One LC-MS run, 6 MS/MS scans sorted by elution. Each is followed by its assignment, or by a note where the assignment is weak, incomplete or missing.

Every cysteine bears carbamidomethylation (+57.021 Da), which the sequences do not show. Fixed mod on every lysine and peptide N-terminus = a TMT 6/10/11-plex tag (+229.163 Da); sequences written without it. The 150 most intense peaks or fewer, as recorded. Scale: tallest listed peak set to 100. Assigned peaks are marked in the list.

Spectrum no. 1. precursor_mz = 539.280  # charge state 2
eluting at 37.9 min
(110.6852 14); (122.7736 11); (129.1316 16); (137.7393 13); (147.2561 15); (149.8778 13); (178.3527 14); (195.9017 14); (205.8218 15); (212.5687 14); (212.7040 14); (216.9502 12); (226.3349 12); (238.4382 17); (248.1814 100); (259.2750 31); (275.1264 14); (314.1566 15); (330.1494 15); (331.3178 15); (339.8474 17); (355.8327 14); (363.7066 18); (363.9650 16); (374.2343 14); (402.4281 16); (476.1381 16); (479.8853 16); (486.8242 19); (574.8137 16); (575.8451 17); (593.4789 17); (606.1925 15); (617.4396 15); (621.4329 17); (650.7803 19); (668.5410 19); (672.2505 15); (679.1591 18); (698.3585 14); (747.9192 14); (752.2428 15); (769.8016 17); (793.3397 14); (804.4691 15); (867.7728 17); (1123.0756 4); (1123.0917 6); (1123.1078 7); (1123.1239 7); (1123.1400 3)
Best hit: unknown
Neutral mass: 1076.545 Da

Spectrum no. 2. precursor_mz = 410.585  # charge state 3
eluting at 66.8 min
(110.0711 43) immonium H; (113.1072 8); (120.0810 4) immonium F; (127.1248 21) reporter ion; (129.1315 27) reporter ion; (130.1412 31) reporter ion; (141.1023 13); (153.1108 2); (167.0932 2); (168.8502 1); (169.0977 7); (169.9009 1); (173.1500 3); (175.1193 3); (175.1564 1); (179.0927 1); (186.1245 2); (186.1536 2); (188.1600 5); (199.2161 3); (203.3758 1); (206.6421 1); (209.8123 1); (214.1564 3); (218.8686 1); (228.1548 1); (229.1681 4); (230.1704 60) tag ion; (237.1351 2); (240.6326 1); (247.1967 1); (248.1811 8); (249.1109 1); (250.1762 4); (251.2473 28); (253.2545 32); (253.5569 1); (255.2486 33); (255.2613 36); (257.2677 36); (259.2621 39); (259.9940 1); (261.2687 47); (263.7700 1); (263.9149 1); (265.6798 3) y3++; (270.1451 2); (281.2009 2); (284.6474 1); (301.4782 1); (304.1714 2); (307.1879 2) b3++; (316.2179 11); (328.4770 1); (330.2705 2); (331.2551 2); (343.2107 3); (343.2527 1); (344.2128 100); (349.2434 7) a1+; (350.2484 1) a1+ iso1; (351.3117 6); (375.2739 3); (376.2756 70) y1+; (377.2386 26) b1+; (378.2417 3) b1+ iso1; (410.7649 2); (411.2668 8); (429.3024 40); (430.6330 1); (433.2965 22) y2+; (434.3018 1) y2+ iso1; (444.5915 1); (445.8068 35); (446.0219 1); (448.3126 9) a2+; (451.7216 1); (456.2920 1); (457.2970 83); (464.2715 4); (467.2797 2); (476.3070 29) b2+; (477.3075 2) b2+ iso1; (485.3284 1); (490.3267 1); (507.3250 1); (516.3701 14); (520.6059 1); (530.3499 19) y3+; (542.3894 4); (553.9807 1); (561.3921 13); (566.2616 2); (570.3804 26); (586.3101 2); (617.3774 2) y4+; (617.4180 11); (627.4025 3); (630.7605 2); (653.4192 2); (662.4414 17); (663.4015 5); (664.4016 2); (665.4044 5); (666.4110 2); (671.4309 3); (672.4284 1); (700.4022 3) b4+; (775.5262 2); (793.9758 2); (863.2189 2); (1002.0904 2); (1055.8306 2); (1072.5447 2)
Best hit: FVHSPGK
Conf.: likely
Also possible: none in contention
Neutral mass: 1228.733 Da

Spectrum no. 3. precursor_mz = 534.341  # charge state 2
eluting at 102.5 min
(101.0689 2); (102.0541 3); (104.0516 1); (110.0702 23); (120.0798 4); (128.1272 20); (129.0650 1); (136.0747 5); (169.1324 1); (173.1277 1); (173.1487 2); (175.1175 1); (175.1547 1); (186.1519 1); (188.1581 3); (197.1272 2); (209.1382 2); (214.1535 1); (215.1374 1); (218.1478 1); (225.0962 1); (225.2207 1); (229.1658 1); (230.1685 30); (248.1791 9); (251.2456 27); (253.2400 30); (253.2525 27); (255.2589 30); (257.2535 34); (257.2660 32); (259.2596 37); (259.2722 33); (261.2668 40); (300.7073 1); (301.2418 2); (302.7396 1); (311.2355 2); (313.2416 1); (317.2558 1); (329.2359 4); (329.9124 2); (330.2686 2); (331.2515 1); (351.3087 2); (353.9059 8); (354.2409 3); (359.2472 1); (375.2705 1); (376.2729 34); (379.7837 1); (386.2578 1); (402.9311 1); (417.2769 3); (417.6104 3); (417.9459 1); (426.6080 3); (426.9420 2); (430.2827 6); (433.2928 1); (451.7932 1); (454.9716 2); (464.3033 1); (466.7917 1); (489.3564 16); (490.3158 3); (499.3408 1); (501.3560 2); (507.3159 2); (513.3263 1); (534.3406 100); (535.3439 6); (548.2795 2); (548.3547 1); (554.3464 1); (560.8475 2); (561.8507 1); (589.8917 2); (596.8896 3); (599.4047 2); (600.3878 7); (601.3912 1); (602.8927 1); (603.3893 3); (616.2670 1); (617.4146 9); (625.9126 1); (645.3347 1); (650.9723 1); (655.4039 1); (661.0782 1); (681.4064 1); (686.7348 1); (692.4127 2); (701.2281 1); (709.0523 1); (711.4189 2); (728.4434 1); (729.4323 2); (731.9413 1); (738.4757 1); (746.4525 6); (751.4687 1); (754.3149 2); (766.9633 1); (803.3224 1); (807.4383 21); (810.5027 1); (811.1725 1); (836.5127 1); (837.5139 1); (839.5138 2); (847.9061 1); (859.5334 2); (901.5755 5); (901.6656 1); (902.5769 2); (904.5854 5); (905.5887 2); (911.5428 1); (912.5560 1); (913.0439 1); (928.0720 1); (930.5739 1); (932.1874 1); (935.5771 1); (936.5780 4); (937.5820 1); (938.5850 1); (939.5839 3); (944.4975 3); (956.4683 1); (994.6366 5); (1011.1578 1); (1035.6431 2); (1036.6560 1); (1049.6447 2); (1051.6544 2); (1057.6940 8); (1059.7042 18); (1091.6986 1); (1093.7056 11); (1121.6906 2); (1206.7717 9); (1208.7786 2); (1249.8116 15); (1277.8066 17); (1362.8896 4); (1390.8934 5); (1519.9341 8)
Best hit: not identified
Neutral mass: 1066.667 Da

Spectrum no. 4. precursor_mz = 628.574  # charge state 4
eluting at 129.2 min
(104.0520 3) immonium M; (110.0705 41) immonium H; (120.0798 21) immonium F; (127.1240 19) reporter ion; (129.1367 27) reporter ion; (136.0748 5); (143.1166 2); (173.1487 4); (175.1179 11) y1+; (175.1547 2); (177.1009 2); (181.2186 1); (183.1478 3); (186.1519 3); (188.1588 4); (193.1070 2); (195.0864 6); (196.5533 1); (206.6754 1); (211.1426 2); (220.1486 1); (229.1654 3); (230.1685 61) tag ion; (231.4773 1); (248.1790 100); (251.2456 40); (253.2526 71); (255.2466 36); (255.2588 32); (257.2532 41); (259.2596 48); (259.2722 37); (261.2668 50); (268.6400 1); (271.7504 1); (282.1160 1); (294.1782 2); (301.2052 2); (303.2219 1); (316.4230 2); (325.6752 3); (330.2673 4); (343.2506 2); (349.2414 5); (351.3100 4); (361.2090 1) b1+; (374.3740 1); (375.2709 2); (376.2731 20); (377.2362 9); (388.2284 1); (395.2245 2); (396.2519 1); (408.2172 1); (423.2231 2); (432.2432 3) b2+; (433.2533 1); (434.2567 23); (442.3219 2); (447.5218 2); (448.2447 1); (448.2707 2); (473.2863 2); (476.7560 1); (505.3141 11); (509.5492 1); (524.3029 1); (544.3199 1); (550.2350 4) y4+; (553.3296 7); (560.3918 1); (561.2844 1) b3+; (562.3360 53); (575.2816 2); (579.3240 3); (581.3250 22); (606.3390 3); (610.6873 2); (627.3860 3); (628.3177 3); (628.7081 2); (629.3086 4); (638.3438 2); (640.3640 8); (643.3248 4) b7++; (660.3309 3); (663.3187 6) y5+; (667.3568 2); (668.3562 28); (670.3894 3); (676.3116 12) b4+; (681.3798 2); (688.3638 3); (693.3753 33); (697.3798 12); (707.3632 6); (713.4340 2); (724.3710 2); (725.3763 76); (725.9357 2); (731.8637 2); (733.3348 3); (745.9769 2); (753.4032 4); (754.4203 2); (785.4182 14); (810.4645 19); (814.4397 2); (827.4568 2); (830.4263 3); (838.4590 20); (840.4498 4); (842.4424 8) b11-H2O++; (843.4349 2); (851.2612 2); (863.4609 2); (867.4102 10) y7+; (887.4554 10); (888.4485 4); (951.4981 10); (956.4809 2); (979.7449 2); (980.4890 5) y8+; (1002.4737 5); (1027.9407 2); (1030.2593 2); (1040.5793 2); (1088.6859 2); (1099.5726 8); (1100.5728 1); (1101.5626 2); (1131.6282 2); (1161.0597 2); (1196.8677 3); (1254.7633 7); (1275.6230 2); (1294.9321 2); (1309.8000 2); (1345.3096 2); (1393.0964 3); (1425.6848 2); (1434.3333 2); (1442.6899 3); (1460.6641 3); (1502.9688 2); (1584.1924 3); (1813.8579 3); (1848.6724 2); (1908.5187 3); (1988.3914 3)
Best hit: MAEDHKDFVIGFICQSR
Conf.: likely
Also possible: none in contention
Neutral mass: 2510.267 Da

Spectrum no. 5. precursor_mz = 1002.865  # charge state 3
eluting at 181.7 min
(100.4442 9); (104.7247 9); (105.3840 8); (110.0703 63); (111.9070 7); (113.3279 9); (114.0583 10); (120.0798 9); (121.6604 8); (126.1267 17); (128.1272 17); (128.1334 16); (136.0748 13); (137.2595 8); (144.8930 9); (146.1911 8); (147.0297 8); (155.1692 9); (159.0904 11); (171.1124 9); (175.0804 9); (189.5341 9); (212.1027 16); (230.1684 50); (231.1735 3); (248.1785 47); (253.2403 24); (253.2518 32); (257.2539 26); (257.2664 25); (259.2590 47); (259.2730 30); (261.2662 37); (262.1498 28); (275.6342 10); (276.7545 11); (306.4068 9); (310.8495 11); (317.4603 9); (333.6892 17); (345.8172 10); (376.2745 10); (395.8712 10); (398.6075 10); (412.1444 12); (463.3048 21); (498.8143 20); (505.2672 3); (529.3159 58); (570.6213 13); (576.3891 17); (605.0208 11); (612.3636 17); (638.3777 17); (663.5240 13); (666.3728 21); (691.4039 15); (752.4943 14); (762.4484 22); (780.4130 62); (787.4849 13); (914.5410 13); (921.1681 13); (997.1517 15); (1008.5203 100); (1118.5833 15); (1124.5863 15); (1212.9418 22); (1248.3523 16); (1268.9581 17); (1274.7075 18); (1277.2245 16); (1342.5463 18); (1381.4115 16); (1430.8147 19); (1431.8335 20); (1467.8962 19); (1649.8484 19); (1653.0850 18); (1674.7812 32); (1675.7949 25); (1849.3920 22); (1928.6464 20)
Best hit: no peptide assigned
Neutral mass: 3005.573 Da

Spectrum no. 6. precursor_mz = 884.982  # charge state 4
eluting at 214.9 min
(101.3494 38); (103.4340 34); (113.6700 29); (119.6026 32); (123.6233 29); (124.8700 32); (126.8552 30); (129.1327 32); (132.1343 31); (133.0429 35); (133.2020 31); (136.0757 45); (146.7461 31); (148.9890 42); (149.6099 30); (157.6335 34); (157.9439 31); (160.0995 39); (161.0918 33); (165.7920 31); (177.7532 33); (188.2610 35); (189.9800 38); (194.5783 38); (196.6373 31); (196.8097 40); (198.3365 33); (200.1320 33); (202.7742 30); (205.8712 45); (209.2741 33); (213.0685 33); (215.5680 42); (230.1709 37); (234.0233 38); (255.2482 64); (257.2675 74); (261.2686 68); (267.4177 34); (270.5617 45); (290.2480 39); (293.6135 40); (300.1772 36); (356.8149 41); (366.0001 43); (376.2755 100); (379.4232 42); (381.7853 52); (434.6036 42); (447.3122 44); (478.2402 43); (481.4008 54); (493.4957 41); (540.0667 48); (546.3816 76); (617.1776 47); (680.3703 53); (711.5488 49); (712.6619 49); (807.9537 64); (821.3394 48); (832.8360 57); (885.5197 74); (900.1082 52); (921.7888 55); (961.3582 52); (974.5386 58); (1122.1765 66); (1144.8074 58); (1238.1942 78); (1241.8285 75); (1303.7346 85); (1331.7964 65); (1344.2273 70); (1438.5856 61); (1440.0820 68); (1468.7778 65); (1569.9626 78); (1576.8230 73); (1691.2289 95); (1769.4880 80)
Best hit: unknown
Neutral mass: 3535.899 Da

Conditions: The origin of the sample is Mytilus galloprovincialis. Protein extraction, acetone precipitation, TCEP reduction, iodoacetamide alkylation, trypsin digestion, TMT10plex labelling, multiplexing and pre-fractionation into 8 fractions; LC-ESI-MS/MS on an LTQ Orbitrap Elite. Experimental condition: material: oocytes; multiplexed conditions: seawater control, DMSO 1.5 M, ethylene glycol 1.5 M, each cryoprotectant with flash freezing or monitored slow freezing; fraction: 7. Digestion of the proteins employed trypsin. Run on LTQ Orbitrap Elite.